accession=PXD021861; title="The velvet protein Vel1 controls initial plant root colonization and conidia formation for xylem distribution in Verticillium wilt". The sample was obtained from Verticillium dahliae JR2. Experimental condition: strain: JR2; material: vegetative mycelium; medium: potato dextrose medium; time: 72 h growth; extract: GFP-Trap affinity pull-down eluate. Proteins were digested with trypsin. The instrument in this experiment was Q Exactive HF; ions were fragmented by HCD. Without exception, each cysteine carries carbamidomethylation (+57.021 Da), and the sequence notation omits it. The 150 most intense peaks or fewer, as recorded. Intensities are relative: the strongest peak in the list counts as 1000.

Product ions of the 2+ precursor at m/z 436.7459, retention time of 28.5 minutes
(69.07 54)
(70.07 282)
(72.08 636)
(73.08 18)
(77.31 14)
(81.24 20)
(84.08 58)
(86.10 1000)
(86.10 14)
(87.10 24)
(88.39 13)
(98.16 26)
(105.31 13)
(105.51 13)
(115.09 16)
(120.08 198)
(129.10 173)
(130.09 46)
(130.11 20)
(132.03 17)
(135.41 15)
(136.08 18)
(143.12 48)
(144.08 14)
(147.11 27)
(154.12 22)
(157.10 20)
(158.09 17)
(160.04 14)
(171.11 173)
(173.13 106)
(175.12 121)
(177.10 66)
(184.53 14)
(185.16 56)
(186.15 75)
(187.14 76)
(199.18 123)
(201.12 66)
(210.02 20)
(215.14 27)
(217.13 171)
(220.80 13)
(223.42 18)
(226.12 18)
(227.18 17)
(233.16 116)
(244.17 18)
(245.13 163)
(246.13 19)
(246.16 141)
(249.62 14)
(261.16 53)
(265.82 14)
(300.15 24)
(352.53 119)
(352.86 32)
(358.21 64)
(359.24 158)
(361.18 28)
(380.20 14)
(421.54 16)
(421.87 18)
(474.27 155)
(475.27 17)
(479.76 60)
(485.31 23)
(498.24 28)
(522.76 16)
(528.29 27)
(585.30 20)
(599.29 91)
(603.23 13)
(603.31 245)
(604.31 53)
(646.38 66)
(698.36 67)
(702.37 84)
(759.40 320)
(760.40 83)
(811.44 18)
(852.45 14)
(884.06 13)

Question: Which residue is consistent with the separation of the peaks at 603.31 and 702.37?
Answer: Delta = 99.06; match: valine (V) (residue mass 99.07).

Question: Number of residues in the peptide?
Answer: It contains 8 residues.

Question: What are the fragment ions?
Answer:
72.08 immonium V
73.08 immonium V M+1
86.10 immonium L/I
87.10 immonium L/I M+1
129.10 internal GV-CO
130.11 internal GV-CO M+1
143.12 a2
157.10 internal GV
158.09 y1-NH3
171.11 b2
175.12 y1
359.24 y3
380.20 y7++
474.27 y4
475.27 y4 M+1
603.31 y5
604.31 y5 M+1
702.37 y6
759.40 y7
760.40 y7 M+1

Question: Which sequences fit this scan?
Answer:
#1 IGVEDALR, probability 0.95

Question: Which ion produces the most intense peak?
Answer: At m/z 86.10: immonium L/I, corresponding to the immonium ion of leucine or isoleucine.